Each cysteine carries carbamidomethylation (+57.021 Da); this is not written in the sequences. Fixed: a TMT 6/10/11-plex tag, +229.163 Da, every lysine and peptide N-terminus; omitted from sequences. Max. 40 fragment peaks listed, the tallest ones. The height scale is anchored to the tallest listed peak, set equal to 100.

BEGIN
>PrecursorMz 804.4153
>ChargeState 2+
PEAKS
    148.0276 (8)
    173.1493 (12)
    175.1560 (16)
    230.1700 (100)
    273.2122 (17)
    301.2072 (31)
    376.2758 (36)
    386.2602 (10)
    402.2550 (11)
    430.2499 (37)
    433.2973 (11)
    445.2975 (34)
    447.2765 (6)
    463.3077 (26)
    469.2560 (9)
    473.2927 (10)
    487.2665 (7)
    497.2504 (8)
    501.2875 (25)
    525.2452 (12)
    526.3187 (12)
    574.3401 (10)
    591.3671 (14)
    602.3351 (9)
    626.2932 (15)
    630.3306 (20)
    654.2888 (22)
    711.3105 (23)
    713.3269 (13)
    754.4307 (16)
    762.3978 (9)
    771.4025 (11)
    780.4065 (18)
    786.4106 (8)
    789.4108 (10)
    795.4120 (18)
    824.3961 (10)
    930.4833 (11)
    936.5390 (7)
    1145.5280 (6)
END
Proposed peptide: AEAESLYQSK with an aluminium ion in place of three protons (+23.958 Da) (unlocalised)
Conf.: probable, 90%
Neutral mass: 1606.816 Da
Fragment assignments:
230.1700 → intact tag
273.2122 → a1
301.2072 → b1
376.2758 → y1
402.2550 → a2
430.2499 → b2
445.2975 → y2-H2O
463.3077 → y2
473.2927 → a3
501.2875 → b3
574.3401 → y3-NH3
591.3671 → y3
626.2932 → a4
654.2888 → b4
754.4307 → y4
795.4120 → precursor-H2O++
936.5390 → y6-H2O
1145.5280 → b8

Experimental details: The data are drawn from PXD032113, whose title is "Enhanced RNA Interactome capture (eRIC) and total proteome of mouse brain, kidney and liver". Species: Mus musculus. Ex vivo enhanced RNA interactome capture (eRIC) was used to define the RNA-bound proteomes of mouse brain, kidney and liver, comparing UV-crosslinked organ cryosections with non-crosslinked controls and with the total proteome input. Sample conditions: strain: C57BL/6J; genotype: wild type. The digesting enzyme was trypsin. Instrument = Orbitrap Fusion Lumos.